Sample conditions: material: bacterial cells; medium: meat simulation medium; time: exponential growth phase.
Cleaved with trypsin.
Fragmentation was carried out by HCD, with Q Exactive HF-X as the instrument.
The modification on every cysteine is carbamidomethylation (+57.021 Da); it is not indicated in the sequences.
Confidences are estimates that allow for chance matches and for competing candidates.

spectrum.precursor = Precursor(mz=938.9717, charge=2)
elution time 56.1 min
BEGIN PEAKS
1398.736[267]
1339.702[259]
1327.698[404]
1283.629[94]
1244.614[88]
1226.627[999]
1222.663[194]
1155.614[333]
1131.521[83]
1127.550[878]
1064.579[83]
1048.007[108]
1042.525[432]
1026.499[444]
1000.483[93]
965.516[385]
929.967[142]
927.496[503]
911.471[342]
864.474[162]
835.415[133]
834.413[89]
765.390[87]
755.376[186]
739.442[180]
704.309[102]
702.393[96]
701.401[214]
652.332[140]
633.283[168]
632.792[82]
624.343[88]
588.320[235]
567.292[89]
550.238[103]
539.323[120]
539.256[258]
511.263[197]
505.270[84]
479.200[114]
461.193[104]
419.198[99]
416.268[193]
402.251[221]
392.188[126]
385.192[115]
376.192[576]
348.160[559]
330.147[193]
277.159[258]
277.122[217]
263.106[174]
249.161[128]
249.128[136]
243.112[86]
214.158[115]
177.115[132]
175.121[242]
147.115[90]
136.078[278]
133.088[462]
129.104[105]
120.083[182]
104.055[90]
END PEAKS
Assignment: EFAMATALN(+0.98)GMSLHGGLR
Conf.: very strong
Formula: C80H129N23O25S2
Bonds covered: 9 of 17
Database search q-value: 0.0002
From protein: Transketolase (tkt, A0A1D2K664)
Protein's organism: Brochothrix thermosphacta
Measured neutral mass: 1875.929 Da
Fragment matches:
104.055	M immonium
120.083	F immonium
175.121	y1
249.128	a2
277.122	b2
330.147	b3-18
348.160	b3
402.251	y4
461.193	b4-18
479.200	b4
550.238	b5
633.283	b6-18
704.309	b7-18
765.390	y15^2
835.415	b8
927.496	y9
929.967	prec-18^2
1042.525	y10
1155.614	y11
1327.698	y13
1398.736	y14